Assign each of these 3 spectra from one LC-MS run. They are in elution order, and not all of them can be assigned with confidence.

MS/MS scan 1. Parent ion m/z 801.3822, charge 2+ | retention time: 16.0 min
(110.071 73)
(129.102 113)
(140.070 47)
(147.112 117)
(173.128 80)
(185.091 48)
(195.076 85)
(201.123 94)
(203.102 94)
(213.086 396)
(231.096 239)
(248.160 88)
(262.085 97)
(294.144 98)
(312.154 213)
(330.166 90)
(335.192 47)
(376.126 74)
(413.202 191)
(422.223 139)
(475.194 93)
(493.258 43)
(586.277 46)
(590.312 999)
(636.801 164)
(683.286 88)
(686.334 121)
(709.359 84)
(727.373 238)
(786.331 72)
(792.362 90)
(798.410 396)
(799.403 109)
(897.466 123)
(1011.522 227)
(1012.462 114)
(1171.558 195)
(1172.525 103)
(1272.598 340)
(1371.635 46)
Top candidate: unassigned

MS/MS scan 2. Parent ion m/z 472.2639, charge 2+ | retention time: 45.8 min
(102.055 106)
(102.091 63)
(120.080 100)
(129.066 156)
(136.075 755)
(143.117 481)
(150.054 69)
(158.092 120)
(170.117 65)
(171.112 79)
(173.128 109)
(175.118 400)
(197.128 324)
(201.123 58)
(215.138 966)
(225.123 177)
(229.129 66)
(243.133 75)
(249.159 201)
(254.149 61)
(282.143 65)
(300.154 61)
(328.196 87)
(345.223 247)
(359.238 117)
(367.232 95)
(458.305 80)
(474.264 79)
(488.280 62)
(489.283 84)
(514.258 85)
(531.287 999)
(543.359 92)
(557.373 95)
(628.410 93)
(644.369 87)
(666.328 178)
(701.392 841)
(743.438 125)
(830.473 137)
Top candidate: EIGIGEGLR - confident
Elemental formula: C40H70N12O14; Monoisotopic mass: 942.5134 Da; Matched intensity: 61%
Annotation:
531.287	y5
215.138	a2
701.392	y7
143.117	int. IG-CO
175.118	y1
345.223	y3
225.123	b2-H2O
158.092	y1-NH3
102.055	a1
644.369	y6
328.196	y3-NH3
514.258	y5-NH3
474.264	y4
171.112	int. IG
243.133	b2
282.143	b3-H2O
300.154	b3

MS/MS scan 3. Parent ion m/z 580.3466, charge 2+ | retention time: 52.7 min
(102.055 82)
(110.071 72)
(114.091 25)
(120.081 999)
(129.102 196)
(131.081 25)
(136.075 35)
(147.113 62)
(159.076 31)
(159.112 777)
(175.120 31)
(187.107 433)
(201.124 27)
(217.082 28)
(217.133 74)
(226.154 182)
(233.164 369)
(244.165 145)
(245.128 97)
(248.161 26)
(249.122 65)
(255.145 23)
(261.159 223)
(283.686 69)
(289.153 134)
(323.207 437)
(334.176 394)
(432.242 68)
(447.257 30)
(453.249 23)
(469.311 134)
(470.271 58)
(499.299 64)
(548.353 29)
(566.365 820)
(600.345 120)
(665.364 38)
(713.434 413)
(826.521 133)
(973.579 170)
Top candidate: SVFLATVK[+42.0106]PR - unlikely
Annotation:
120.081	imm(F)
159.112	a2
187.107	b2
713.434	y6
334.176	b3
233.164	int. FL-CO
261.159	int. FL
973.579	y8
826.521	y7
175.120	y1
447.257	b4
201.124	int. TV
255.145	y2-NH3

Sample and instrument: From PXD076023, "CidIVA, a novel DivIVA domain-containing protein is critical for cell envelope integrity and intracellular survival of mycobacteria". Conditions of this sample: organism: Mycobacterium smegmatis; material: cell lysate immunoprecipitate; treatment: anti-FLAG pull-down; time: 12 h growth. enzyme=trypsin. Spectra from orbitrap, fragmentation method HCD.